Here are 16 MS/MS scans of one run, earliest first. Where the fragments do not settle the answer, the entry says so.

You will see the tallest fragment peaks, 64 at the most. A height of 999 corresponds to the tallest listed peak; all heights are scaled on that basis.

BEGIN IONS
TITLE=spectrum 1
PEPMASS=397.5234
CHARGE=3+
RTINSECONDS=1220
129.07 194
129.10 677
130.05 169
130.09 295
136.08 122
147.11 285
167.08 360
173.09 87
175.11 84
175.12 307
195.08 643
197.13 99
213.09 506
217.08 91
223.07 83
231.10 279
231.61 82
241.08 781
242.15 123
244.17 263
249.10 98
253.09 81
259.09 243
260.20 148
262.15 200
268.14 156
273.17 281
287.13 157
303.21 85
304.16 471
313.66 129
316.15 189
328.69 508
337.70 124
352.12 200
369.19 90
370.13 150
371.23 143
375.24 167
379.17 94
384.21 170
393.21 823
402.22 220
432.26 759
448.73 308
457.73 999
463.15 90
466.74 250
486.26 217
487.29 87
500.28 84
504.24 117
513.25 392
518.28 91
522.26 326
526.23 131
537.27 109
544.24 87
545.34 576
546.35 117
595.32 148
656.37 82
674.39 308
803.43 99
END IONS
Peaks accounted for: 175.12 y1, 518.28 y3, 674.39 y4, 337.70 y4++, 803.43 y5, 402.22 y5++, 466.74 y6++, 259.09 b2, 500.28 y3-H2O, 656.37 y4-H2O, 393.21 y5-H2O++, 457.73 y6-H2O++, 522.26 y7-H2O++, 241.08 b2-H2O, 370.13 b3-H2O, 231.10 a2, 544.24 internal EEER
Match: EEEERWR(cit)R
Confidence in the match: 0.55
Competing matches: EEEER(cit)WRR, probability 0.30
Localization is not certain.
Taxon: Homo sapiens; Measured neutral mass: 1189.548 Da

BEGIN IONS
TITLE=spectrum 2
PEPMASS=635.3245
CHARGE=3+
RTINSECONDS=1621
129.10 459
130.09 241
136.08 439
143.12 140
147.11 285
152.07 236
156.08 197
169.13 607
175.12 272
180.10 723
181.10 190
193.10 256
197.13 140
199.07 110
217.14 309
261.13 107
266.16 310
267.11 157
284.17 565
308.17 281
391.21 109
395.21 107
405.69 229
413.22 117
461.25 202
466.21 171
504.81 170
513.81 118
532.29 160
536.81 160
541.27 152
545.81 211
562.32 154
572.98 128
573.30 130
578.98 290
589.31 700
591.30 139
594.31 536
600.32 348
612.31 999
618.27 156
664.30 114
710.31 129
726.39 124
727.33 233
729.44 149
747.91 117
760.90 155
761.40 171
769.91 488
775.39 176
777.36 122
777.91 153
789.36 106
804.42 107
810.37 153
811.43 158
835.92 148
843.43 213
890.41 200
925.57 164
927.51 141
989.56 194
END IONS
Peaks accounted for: 147.11 y1, 284.17 y2, 413.22 y3, 541.27 y4, 612.31 y5, 727.33 y6, 395.21 b6++, 589.31 b9++, 129.10 y1-H2O, 130.09 y1-NH3, 266.16 y2-H2O, 594.31 y5-H2O, 710.31 y6-NH3, 810.37 y7-CH4SO, 143.12 a1, 391.21 internal SFR, 466.21 internal AQEH
Match: (cam)-LMSFRPIKM(ox)DAQEHK
Confidence in the match: 0.60
Competing matches: (cam)-LM(ox)SFRPIKMDAQEHK, probability 0.10
Localization is not certain.
Measured neutral mass: 1902.952 Da

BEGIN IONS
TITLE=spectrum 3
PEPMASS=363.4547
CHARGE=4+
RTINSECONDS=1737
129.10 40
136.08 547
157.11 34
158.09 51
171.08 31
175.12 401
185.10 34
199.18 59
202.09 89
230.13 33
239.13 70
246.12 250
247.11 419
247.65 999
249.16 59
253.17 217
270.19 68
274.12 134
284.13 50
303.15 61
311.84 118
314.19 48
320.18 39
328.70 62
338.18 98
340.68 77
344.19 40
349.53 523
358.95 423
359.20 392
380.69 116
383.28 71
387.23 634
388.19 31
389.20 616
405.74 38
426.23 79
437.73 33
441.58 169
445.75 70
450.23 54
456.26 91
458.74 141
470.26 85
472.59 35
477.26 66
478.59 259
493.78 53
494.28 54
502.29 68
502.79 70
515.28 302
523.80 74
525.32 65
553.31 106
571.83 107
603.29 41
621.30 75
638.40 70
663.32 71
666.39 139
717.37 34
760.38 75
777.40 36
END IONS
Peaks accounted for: -
Match: none found
Measured neutral mass: 1449.790 Da

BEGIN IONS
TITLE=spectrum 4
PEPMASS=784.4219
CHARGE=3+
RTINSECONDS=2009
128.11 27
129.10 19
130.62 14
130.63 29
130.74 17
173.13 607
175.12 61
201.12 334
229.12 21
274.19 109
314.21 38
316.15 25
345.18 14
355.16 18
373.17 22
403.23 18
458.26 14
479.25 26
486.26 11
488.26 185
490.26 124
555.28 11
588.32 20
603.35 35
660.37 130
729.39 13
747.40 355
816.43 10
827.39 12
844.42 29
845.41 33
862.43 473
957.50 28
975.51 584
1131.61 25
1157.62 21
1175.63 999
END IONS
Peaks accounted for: -
Match: none found
Measured neutral mass: 2350.244 Da

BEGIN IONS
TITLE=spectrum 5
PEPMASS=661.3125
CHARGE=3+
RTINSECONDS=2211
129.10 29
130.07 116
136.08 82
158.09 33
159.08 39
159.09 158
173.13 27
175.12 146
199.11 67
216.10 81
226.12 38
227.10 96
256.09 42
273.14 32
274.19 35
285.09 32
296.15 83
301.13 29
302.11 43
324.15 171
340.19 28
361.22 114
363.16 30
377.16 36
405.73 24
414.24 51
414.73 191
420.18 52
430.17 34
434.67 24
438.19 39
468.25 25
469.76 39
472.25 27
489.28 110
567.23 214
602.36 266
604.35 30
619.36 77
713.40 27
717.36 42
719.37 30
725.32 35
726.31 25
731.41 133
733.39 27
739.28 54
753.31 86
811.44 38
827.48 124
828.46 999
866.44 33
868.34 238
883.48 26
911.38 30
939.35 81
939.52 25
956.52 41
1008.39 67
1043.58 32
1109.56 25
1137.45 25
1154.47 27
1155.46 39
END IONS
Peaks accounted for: 175.12 y1, 274.19 y2, 361.22 y3, 489.28 y4, 602.36 y5, 731.41 y6, 828.46 y7, 414.73 y7++, 956.52 y8, 324.15 b2, 438.19 b3, 567.23 b4, 753.31 b5, 377.16 b5++, 868.34 b6, 434.67 b6++, 1154.47 b9, 158.09 y1-NH3, 472.25 y4-NH3, 713.40 y6-H2O, 405.73 y7-H2O++, 469.76 y8-H2O++, 420.18 b3-H2O, 1008.39 b8-H2O, 1137.45 b9-NH3, 296.15 a2, 725.32 a5, 159.08 internal AS, 199.11 internal PQ(deam)-CO, 216.10 internal SQ, 226.12 internal QP, 227.10 internal PQ(deam), 273.14 internal WN-CO, 301.13 internal WN, 302.11 internal WD, 340.19 internal PQ(deam)L, 430.17 internal WNE, 468.25 internal QPQ(deam)L, 159.09 imm(W)
Match: HWNEWDASQPQ(deam)LQSVR
Confidence in the match: 0.95
PTMs: deamidation on Q11; Elemental formula: C87H124N26O28; Mass error: +3.9 ppm; Matched intensity: 77%; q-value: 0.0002; Taxon: Homo sapiens; Measured neutral mass: 1980.916 Da

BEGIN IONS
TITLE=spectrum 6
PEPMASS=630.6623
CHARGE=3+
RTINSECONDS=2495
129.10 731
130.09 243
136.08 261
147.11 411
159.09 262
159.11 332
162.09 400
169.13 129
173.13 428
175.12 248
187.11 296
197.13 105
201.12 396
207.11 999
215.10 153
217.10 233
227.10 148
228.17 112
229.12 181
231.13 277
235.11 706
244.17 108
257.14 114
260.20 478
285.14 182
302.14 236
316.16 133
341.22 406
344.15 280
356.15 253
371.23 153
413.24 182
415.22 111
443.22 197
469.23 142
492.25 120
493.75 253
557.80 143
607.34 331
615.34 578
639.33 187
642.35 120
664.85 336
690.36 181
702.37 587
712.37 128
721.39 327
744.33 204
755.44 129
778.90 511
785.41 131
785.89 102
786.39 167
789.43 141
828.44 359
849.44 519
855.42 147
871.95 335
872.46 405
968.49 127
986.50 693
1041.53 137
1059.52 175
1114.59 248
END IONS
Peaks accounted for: 147.11 y1, 260.20 y2, 615.34 y5, 702.37 y6, 849.44 y7, 986.50 y8, 493.75 y8++, 1114.59 y9, 557.80 y9++, 607.34 y10++, 664.85 y11++, 721.39 y12++, 778.90 y13++, 828.44 y14++, 871.95 y15++, 235.11 b2, 1041.53 b9, 129.10 y1-H2O, 130.09 y1-NH3, 371.23 y3-H2O, 968.49 y8-H2O, 217.10 b2-H2O, 316.16 b3-H2O, 207.11 a2, 159.11 internal SV-CO, 187.11 internal SV, 201.12 internal N(deam)L-CO, 215.10 internal VN(deam), 227.10 internal PE, 228.17 internal VK, 229.12 internal N(deam)L, 257.14 internal HF-CO, 285.14 internal HF, 302.14 internal SVN(deam), 344.15 internal N(deam)LD, 356.15 internal PEE, 415.22 internal SVN(deam)L, 469.23 internal PEEL, 872.46 y15++ isotope
Match: FSVN(deam)LDVKHFSPEELK
Confidence in the match: 0.99
PTMs: deamidation on N4; Elemental formula: C87H132N20O27; Mass error: +4.2 ppm; Matched intensity: 72%; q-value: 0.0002; Taxon: Homo sapiens; Measured neutral mass: 1888.965 Da

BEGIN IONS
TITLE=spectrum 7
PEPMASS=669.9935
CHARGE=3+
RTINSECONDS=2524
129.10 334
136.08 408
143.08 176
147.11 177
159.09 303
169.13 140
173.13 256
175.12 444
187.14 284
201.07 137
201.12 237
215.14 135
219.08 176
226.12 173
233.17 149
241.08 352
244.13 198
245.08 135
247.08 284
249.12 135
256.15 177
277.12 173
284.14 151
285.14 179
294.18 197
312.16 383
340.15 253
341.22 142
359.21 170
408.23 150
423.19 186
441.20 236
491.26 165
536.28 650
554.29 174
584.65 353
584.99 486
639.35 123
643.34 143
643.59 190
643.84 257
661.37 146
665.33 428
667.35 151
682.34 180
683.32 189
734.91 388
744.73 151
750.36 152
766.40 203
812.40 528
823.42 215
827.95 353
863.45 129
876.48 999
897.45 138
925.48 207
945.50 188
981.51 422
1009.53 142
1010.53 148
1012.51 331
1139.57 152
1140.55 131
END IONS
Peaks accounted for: 147.11 y1, 294.18 y2, 408.23 y3, 536.28 y5, 665.33 y6, 812.40 y7, 925.48 y8, 1012.51 y9, 247.08 b2, 129.10 y1-H2O, 219.08 a2
Match: MDAQEHK(carb)ISLFEGANFK
Confidence in the match: 0.85
PTMs: carbamylation on K7; Elemental formula: C88H134N24O28S; Mass error: +3.3 ppm; Matched intensity: 22%; Taxon: Homo sapiens; Measured neutral mass: 2006.959 Da

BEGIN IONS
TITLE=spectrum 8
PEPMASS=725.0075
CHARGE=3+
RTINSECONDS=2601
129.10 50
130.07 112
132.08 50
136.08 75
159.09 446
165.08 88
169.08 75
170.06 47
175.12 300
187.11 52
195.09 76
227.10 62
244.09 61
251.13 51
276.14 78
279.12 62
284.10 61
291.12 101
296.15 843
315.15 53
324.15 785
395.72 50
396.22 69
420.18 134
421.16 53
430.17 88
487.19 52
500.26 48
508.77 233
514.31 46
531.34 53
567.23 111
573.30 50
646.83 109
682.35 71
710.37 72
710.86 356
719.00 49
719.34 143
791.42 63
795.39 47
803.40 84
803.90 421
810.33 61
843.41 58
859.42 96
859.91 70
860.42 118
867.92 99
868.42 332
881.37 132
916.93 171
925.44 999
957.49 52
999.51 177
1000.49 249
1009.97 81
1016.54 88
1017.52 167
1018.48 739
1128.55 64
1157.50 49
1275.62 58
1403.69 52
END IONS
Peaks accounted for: 175.12 y1, 531.34 y4, 791.42 y6, 396.22 y6++, 1016.54 y8, 508.77 y8++, 573.30 y9++, 646.83 y10++, 682.35 y11++, 710.86 y12++, 803.90 y13++, 868.42 y14++, 925.44 y15++, 1018.48 y16++, 324.15 b2, 567.23 b4, 810.33 b6, 881.37 b7, 1157.50 b9, 514.31 y4-NH3, 999.51 y8-NH3, 500.26 y8-NH3++, 1128.55 y9-NH3, 1275.62 y10-NH3, 1403.69 y12-NH3, 795.39 y13-NH3++, 859.42 y14-H2O++, 859.91 y14-NH3++, 916.93 y15-NH3++, 1009.97 y16-NH3++, 420.18 b3-H2O, 421.16 b3-NH3, 296.15 a2, 719.00 precursor-H2O+++, 719.34 precursor-NH3+++, 227.10 internal Q(deam)P, 276.14 internal GAF, 315.15 internal WGA, 430.17 internal WNE, 487.19 internal NEWG, 159.09 imm(W)
Match: HWNEWGAFQ(deam)PQMQ(deam)SLRR
Confidence in the match: 0.70
Competing matches: HWNEWGAFQ(deam)PQ(deam)MQSLRR, probability 0.15; HWNEWGAFQPQ(deam)MQ(deam)SLRR, probability 0.10
Localization is not certain.
Taxon: Homo sapiens; Measured neutral mass: 2172.001 Da

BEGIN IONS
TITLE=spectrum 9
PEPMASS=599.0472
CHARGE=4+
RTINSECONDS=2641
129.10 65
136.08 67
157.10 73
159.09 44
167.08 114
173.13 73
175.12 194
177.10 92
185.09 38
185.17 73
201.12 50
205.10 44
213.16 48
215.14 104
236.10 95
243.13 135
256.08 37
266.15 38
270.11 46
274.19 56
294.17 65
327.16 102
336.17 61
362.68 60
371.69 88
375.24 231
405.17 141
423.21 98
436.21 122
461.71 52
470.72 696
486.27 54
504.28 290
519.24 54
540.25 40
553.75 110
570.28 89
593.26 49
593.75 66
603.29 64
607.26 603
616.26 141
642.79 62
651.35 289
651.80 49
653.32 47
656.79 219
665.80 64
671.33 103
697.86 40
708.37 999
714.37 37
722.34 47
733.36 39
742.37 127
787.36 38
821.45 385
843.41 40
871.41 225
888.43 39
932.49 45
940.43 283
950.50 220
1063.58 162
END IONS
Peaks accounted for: 175.12 y1, 274.19 y2, 375.24 y3, 504.28 y4, 651.35 y5, 708.37 y6, 821.45 y7, 950.50 y8, 1063.58 y9, 294.17 b2, 423.21 b3, 570.28 b4, 671.33 b5, 336.17 b5++, 742.37 b6, 371.69 b6++, 871.41 b7, 436.21 b7++, 616.26 b10++, 665.80 b11++, 722.34 b12++, 843.41 b14++, 486.27 y4-H2O, 932.49 y8-H2O, 653.32 b5-H2O, 327.16 b5-H2O++, 362.68 b6-H2O++, 607.26 b10-H2O++, 656.79 b11-H2O++, 714.37 a6, 173.13 internal TV-CO, 177.10 internal GF-CO, 185.17 internal VL-CO, 201.12 internal TV, 205.10 internal GF, 213.16 internal VL, 215.14 internal LE-CO, 243.13 internal LE
Match: RHEFTAEC(cam)P(ox)SVLELGFETVR
Confidence in the match: 0.75
Measured neutral mass: 2392.160 Da

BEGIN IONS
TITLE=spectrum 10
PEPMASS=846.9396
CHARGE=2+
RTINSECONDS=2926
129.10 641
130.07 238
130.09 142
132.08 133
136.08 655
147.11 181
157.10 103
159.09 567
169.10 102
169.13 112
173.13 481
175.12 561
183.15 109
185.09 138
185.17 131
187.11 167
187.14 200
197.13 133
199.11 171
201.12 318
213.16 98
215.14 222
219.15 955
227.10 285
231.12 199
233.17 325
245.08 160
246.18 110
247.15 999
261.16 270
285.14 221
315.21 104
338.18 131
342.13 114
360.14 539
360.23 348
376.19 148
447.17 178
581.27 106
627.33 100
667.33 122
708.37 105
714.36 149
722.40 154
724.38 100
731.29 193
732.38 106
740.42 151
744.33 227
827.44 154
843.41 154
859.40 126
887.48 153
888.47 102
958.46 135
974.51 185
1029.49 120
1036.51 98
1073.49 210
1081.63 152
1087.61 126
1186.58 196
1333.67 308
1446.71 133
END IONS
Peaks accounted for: 360.14 y3, 447.17 y4, 859.40 y7, 958.46 y8, 1073.49 y9, 1186.58 y10, 667.33 y11++, 1446.71 y12, 247.15 b2, 360.23 b3, 245.08 y2-H2O, 342.13 y3-H2O, 1081.63 b9-H2O, 219.15 a2, 376.19 internal FLD
Match: FVIFLDVKHFSPED
Confidence in the match: 0.99
PTMs: none; Elemental formula: C82H117N17O22; Mass error: +5.2 ppm; Matched intensity: 31%; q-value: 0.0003; Taxon: Homo sapiens; Measured neutral mass: 1691.865 Da; Termini: one end was not made by the enzyme

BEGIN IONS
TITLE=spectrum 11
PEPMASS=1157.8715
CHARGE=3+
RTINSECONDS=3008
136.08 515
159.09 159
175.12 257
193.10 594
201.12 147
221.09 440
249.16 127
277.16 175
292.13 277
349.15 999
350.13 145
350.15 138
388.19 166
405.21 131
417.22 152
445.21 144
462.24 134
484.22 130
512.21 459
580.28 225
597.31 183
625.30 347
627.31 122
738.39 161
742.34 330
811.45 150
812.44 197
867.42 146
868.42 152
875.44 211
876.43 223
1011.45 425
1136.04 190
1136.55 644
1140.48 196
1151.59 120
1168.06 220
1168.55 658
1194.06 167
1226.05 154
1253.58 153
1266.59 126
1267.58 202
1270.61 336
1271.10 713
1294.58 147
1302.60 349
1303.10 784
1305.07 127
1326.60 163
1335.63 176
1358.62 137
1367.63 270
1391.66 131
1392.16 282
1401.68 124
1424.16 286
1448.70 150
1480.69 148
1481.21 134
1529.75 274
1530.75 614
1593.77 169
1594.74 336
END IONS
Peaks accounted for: 175.12 y1, 875.44 y7, 1594.74 y13, 1168.55 y18++, 1226.05 y19++, 1303.10 y21++, 1367.63 y22++, 1424.16 y23++, 1480.69 y24++, 221.09 b2, 349.15 b3, 512.21 b4, 625.30 b5, 738.39 b6, 867.42 b7, 1136.55 b10, 1530.75 y13-CH4SO, 1194.06 y19-CH4SO++, 1294.58 y21-NH3++, 1358.62 y22-H2O++, 1392.16 y23-CH4SO++, 1448.70 y24-CH4SO++, 193.10 a2, 484.22 a4, 597.31 a5, 201.12 internal SL, 249.16 internal YL-CO, 277.16 internal YL, 292.13 internal YQ, 405.21 internal QYL, 445.21 internal AFQ(deam)P, 136.08 imm(Y), 159.09 imm(W), 868.42 b7 isotope
Match: GYQYLLEPGDFRHWN(deam)EWGAFQ(deam)PQM(ox)QSLR
Confidence in the match: 0.50
Competing matches: GYQYLLEPGDFRHWN(deam)EWGAFQPQ(deam)M(ox)QSLR, probability 0.20; GYQYLLEPGDFRHWN(deam)EWGAFQPQM(ox)Q(deam)SLR, probability 0.15
Localization is not certain.
Measured neutral mass: 3470.593 Da

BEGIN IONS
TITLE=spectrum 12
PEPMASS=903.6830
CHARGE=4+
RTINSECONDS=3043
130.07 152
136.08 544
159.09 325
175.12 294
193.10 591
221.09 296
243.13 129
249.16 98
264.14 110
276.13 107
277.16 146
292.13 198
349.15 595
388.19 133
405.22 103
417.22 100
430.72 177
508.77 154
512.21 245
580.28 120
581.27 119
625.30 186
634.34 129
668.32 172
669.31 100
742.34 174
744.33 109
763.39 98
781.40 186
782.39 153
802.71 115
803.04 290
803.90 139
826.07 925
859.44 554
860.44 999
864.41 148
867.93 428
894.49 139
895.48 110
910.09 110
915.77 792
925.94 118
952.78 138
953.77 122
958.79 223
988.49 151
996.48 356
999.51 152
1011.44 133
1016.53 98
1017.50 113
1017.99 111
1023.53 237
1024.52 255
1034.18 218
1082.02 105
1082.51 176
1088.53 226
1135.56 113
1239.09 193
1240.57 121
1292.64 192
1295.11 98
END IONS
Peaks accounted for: 175.12 y1, 1016.53 y8, 508.77 y8++, 867.93 y14++, 1017.99 y16++, 221.09 b2, 349.15 b3, 512.21 b4, 625.30 b5, 669.31 b16+++, 999.51 y8-NH3, 193.10 a2, 276.13 internal GAF, 405.22 internal QYL, 136.08 imm(Y), 159.09 imm(W)
Match: GYQYLLEPGDFRHWNEWGAFQPQ(deam)MQSLRR via the M+1 peak
Confidence in the match: 0.45
Competing matches: GYQYLLEPGDFRHWN(deam)EWGAFQPQMQ(deam)SLRR, probability 0.20; GYQYLLEPGDFRHWN(deam)EWGAFQPQ(deam)MQSLRR, probability 0.15
Measured neutral mass: 3610.703 Da (M+1 peak)

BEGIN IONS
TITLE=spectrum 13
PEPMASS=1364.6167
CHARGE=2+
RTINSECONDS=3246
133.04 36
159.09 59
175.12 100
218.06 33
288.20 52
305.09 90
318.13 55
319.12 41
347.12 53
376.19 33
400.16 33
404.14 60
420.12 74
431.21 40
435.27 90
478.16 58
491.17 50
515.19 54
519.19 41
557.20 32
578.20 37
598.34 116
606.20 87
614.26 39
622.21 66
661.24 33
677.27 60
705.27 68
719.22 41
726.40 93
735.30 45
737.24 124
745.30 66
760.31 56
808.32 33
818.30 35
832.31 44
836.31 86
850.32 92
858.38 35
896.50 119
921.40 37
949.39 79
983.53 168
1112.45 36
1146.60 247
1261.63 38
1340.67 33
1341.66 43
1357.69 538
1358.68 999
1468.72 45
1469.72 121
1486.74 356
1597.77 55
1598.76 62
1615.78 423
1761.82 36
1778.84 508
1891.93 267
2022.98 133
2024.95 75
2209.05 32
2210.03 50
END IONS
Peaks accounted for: 175.12 y1, 288.20 y2, 435.27 y3, 598.34 y4, 726.40 y5, 896.50 y7, 983.53 y8, 1146.60 y9, 1261.63 y10, 1358.68 y11, 1486.74 y12, 1615.78 y13, 1778.84 y14, 1891.93 y15, 2022.98 y16, 2209.05 y17, 519.19 b5, 705.27 b6, 836.31 b7, 949.39 b8, 1112.45 b9, 1340.67 y11-H2O, 1341.66 y11-NH3, 1468.72 y12-H2O, 1469.72 y12-NH3, 1597.77 y13-H2O, 1598.76 y13-NH3, 1761.82 y14-NH3, 818.30 b7-H2O, 677.27 a6, 808.32 a7, 921.40 a8, 218.06 internal GC(cam), 305.09 internal SGC(cam), 318.13 internal WM, 319.12 internal C(cam)W-CO, 347.12 internal C(cam)W, 404.14 internal GC(cam)W, 420.12 internal DSGC(cam), 431.21 internal WML, 478.16 internal C(cam)WM, 491.17 internal SGC(cam)W, 133.04 imm(C(cam)), 159.09 imm(W)
Match: VDSGC(cam)WMLYEQPN(deam)YSGLQYFLR via the M+1 peak
Confidence in the match: 0.90
PTMs: carbamidomethylation on C5 and deamidation on N13; Elemental formula: C124H175N29O37S2; Matched intensity: 77%; Taxon: Homo sapiens; Measured neutral mass: 2727.219 Da (M+1 peak)

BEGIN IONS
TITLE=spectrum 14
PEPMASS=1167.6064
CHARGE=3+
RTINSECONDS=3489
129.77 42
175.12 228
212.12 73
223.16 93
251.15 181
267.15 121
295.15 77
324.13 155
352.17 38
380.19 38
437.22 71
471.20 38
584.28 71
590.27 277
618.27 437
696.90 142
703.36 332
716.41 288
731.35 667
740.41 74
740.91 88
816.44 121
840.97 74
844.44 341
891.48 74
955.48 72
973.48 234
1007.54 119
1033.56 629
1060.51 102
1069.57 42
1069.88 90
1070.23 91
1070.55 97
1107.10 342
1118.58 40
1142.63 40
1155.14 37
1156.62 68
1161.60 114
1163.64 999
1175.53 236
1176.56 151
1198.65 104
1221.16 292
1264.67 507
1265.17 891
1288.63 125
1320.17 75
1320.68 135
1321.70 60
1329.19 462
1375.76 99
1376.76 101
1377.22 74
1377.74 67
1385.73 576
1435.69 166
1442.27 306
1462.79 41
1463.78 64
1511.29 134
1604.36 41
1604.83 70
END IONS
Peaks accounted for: 175.12 y1, 716.41 y6, 696.90 y11++, 740.41 y12++, 1033.56 y18++, 1107.10 y19++, 1163.64 y20++, 1221.16 y21++, 1264.67 y22++, 1329.19 y23++, 1385.73 y24++, 1442.27 y25++, 1118.58 y29+++, 295.15 b2, 352.17 b3, 618.27 b5, 731.35 b6, 844.44 b7, 973.48 b8, 1060.51 b9, 1175.53 b10, 1288.63 b11, 1435.69 b12, 1375.76 y11-NH3, 1462.79 y12-NH3, 1155.14 y20-NH3++, 1320.17 y23-H2O++, 1320.68 y23-NH3++, 1377.22 y24-NH3++, 955.48 b8-H2O, 267.15 a2, 590.27 a5, 703.36 a6, 816.44 a7, 1161.60 precursor-H2O+++, 223.16 internal HL-CO, 251.15 internal HL, 324.13 internal GEH, 380.19 internal EHL, 437.22 internal GEHL, 471.20 internal FGEH, 740.91 y12++ isotope, 1265.17 y22++ isotope, 1376.76 y11-NH3 isotope
Match: FFGEHLLESDLFPTSTSLSPFYLRPPSFLR
Confidence in the match: 0.90
PTMs: none; Elemental formula: C167H242N38O45; Mass error: +4.5 ppm; Matched intensity: 87%; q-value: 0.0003; Taxon: Homo sapiens; Measured neutral mass: 3499.797 Da; Termini: one end was not made by the enzyme

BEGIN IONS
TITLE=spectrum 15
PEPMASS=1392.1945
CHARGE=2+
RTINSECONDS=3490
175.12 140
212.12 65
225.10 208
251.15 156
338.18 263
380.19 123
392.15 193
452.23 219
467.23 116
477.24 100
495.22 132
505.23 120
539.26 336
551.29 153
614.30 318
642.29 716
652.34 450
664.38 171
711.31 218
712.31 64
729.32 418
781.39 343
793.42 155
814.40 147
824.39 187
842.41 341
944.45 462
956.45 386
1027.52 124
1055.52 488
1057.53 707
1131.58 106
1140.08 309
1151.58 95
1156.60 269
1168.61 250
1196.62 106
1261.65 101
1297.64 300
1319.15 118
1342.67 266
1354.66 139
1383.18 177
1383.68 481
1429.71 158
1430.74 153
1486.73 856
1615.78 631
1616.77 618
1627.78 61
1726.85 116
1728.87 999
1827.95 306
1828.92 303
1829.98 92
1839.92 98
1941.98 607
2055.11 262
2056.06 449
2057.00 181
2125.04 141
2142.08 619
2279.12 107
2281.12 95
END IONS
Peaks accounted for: 175.12 y1, 338.18 y2, 452.23 y3, 539.26 y4, 652.34 y5, 781.39 y6, 944.45 y7, 1057.53 y8, 1156.60 y9, 1342.67 y10, 1429.71 y11, 1486.73 y12, 1615.78 y13, 1728.87 y14, 1827.95 y15, 1941.98 y16, 2142.08 y18, 2279.12 y19, 1140.08 y19++, 1196.62 y20++, 392.15 b3, 505.23 b4, 642.29 b5, 729.32 b6, 842.41 b7, 956.45 b8, 1055.52 b9, 1168.61 b10, 1297.64 b11, 1354.66 b12, 1627.78 b14, 814.40 b14++, 1726.85 b15, 1839.92 b16, 2125.04 y18-NH3, 1131.58 y19-NH3++, 711.31 b6-H2O, 824.39 b7-H2O, 1151.58 b10-NH3, 477.24 a4, 614.30 a5, 1027.52 a9, 1383.18 precursor-H2O++, 1383.68 precursor-NH3++, 225.10 internal HS, 251.15 internal IH, 380.19 internal EIH, 467.23 internal EIHS, 495.22 internal N(deam)EIH
Match: FN(deam)EIHSLNVLEGSWVLYELSNYR
Confidence in the match: 0.95
PTMs: deamidation on N2; Elemental formula: C128H187N31O39; Mass error: +5.1 ppm; Matched intensity: 83%; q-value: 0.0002; Taxon: Homo sapiens; Measured neutral mass: 2782.374 Da

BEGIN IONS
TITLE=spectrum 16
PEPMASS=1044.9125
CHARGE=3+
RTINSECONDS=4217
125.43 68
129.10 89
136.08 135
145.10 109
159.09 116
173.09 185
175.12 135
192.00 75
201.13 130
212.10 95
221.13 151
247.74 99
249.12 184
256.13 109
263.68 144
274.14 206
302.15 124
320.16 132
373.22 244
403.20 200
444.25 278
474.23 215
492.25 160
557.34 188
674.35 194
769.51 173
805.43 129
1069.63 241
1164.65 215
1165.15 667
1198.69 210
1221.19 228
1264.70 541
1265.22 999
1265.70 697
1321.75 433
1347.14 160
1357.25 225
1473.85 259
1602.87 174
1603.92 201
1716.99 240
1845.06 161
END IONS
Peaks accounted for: 175.12 y1, 373.22 y3, 444.25 y4, 557.34 y5, 1069.63 y10, 1198.69 y11, 1473.85 y13, 1602.87 y14, 1164.65 y20++, 1221.19 y21++, 1264.70 y22++, 173.09 b2, 274.14 b3, 492.25 b5, 256.13 b3-H2O, 403.20 b4-H2O, 474.23 b5-H2O, 674.35 b7-H2O, 145.10 a2, 201.13 internal IS, 221.13 internal TF-CO, 249.12 internal TF, 302.15 internal ATF-H2O, 320.16 internal ATF, 1265.22 y22++ isotope
Match: TATFAISILQ(deam)QLEIEFKETQALVLAPTR
Confidence in the match: 0.50
Competing matches: TATFAISILQQ(deam)LEIEFKETQALVLAPTR, probability 0.45
Localization is not certain.
Taxon: Homo sapiens; Measured neutral mass: 3131.716 Da

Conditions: Organism: Homo sapiens. Conditions of this sample: material: lens fiber cells; extract: urea-insoluble fraction; lens region: inner nucleus. The enzyme used for digestion was trypsin. Spectra from Q Exactive, fragmentation method HCD.